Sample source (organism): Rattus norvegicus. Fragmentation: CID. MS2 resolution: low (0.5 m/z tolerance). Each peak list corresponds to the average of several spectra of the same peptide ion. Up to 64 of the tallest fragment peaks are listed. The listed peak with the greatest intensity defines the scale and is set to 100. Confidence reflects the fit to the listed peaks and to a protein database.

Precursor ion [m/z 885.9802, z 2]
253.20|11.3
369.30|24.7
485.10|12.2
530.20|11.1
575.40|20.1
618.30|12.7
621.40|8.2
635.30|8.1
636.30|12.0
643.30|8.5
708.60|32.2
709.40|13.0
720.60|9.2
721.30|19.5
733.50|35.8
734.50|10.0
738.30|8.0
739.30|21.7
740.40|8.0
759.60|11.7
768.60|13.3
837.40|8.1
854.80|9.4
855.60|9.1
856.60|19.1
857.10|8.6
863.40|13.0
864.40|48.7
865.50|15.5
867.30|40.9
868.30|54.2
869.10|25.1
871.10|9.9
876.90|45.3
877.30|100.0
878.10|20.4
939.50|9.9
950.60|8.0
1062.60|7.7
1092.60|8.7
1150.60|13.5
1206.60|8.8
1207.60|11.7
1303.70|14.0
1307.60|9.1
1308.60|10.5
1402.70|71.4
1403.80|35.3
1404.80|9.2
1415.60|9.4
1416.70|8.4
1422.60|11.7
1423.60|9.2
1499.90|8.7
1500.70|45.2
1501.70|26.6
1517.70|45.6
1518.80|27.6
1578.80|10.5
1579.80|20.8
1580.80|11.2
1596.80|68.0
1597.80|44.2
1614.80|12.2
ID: RPDVLQQLTVSIMDR
Assignment confidence: very strong, 99%
Mods: none; Chemical formula: C75H131N23O24S; Intensity explained: 48%; Source protein: Complement factor D (Cfd, P32038); Taxon: Rattus norvegicus; Order taken from the database: L5-Q6, T9-V10, S11-D14
Labelled peaks: b3 = 369.30 | y5 = 621.40 | b6 = 709.40 | y13++ = 759.60 | b7 = 837.40 | prec-H2O++ = 877.30 | b8 = 950.60 | y9 = 1062.60 | b10 = 1150.60 | y11 = 1303.70 | y12 = 1402.70 | y12 isotope = 1403.80 | y13-NH3 = 1500.70 | y13-NH3 isotope = 1501.70 | y13 = 1517.70 | y13 isotope = 1518.80 | b14-H2O = 1578.80 | b14-NH3 = 1579.80 | b14-NH3 isotope = 1580.80 | b14 = 1596.80 | b14 isotope = 1597.80 | y14 = 1614.80